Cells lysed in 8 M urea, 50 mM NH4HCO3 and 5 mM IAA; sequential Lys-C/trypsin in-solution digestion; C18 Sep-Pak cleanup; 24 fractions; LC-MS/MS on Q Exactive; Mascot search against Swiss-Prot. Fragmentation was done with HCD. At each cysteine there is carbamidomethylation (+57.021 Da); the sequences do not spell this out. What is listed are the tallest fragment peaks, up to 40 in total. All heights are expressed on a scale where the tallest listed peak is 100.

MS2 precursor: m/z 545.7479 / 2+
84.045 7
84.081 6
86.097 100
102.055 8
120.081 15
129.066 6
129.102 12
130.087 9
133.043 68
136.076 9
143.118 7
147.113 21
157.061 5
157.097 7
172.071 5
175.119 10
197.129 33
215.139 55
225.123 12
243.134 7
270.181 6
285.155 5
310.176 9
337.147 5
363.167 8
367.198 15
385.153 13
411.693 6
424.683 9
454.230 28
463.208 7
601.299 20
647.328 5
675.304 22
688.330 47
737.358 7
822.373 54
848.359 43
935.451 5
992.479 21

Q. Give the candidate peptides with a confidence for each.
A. {"ELCSFSGYK": "99%"}

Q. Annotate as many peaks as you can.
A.
147.113  y1
310.176  y2
367.198  y3
454.230  y4
601.299  y5
688.330  y6
848.359  y7
424.683  y7^2
243.134  b2
129.102  y1-H2O
130.087  y1-NH3
225.123  b2-H2O
385.153  b3-H2O
102.055  a1
215.139  a2
84.045  imm. E-H2O
84.081  imm. K-NH3
86.097  imm. L/I
120.081  imm. F
133.043  imm. C(cam)
136.076  imm. Y

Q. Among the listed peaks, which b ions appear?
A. b2.

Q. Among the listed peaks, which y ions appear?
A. y1, y2, y3, y4, y5, y6 and y7.

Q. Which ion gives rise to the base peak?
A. m/z: 86.097 | Ion: imm. L/I | Description: the immonium ion of leucine or isoleucine

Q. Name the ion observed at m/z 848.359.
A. Ion: y7. m/z: 848.359. Corresponds to the last 7 residues (CSFSGYK), charge 1+.